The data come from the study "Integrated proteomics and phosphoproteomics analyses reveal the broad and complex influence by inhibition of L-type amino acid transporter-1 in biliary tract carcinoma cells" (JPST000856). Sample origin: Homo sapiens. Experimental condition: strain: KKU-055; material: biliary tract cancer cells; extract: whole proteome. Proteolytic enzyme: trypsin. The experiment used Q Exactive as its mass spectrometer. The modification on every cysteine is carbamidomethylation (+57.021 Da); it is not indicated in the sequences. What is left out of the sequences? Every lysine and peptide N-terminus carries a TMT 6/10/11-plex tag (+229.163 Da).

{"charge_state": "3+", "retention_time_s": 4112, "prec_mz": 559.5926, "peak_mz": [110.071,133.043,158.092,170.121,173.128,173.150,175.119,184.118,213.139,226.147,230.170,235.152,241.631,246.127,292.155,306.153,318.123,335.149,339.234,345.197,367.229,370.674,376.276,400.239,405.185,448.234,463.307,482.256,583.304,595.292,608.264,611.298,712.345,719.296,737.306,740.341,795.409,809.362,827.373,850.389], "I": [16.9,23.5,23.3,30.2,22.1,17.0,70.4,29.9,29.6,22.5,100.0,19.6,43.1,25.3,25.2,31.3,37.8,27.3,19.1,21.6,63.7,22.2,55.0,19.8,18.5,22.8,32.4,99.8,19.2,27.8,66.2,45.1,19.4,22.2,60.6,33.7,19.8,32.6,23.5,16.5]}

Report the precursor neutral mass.
Neutral mass = 3 × (m/z − 1.00728) = 1675.756 Da.

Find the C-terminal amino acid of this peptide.
R, arginine.

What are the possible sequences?
HDEESLECLCR (99%)

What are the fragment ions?
110.071  imm(H)
133.043  imm(C(cam))
158.092  y1-NH3
175.119  y1
184.118  b1++
230.170  whole tag
241.631  b2++
306.153  b3++
318.123  y2-NH3
335.149  y2
339.234  a1
367.229  b1
370.674  b4++
405.185  b5-H2O++
448.234  y3
482.256  b2
583.304  a3
608.264  y4
611.298  b3
712.345  a4
719.296  y5-H2O
737.306  y5
740.341  b4
809.362  b5-H2O
827.373  b5
850.389  y6

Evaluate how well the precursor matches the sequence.
Error in ppm: +3.7 (calculated m/z 559.5905).

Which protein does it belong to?
Eukaryotic translation initiation factor 4 gamma 3 (EIF4G3, O43432), residues 921 to 931 (not unique: other genes encoding it, 1).

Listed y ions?
y1, y2, y3, y4, y5 and y6.